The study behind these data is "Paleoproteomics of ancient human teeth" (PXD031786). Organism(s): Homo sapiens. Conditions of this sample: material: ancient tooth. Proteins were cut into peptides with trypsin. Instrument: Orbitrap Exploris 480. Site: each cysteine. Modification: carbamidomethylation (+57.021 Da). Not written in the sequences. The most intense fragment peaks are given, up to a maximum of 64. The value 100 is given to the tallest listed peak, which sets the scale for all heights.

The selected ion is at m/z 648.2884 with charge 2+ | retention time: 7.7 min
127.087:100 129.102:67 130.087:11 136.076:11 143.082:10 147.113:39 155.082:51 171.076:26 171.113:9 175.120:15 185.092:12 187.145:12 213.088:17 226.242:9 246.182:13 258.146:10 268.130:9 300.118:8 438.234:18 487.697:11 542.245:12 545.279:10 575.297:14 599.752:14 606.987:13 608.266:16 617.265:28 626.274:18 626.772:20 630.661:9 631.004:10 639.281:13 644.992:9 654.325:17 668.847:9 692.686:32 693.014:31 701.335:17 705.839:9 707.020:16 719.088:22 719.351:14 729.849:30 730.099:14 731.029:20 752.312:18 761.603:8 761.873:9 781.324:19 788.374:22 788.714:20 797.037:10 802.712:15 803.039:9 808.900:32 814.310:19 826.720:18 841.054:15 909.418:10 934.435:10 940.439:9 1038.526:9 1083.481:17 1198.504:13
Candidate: PDSSKDECMVK
Match confidence: 90%
Mods: only the fixed ones | Theoretical neutral mass: 1294.5533 Da | Matched intensity: 23% | Species: Bos taurus | Cleavage: one end was not made by the enzyme
Assignments: 129.102 (y1-H2O) | 130.087 (y1-NH3) | 147.113 (y1) | 185.092 (a2) | 213.088 (b2) | 246.182 (y2) | 300.118 (b3) | 542.245 (y9++) | 599.752 (y10++) | 639.281 (parent-H2O++) | 781.324 (y6) | 909.418 (y7) | 1083.481 (y9) | 1198.504 (y10)